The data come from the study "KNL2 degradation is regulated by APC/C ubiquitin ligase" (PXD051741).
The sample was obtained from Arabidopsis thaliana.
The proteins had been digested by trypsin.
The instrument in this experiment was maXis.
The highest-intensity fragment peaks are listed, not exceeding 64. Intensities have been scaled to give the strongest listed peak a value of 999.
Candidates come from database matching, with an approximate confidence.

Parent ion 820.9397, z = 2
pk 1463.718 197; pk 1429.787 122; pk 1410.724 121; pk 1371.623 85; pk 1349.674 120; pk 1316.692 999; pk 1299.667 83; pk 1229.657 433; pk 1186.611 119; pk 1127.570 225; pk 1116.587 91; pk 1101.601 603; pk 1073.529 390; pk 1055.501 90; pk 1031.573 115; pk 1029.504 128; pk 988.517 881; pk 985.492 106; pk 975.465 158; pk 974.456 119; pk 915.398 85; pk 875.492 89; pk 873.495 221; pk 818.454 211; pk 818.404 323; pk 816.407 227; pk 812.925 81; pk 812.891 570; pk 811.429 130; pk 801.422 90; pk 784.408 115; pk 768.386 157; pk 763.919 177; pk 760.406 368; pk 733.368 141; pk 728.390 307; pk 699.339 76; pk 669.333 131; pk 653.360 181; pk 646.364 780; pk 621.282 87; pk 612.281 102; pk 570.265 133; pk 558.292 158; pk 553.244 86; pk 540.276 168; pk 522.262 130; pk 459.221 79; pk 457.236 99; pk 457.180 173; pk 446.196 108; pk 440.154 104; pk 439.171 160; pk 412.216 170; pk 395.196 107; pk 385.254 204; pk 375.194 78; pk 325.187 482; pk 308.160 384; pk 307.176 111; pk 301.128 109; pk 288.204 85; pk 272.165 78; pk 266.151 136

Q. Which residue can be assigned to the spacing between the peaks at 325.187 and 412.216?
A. That is a gap of 87.029, so it matches serine (S) (residue mass 87.032).

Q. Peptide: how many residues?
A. Residue count: 14.

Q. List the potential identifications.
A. NPISQLDLNPNFIR
How sure: firm, 99%

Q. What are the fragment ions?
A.
288.20 → y2
307.18 → b3-H2O
308.16 → b3-NH3
325.19 → b3
395.20 → b4-NH3
412.22 → b4
522.26 → b5-H2O
540.28 → b5
646.36 → y5
653.36 → b6
760.41 → y6
763.92 → y13++
768.39 → b7
873.50 → y7
988.52 → y8
1101.60 → y9
1229.66 → y10
1299.67 → y11-NH3
1316.69 → y11
1429.79 → y12

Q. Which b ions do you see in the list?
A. b3, b4, b5, b6 and b7.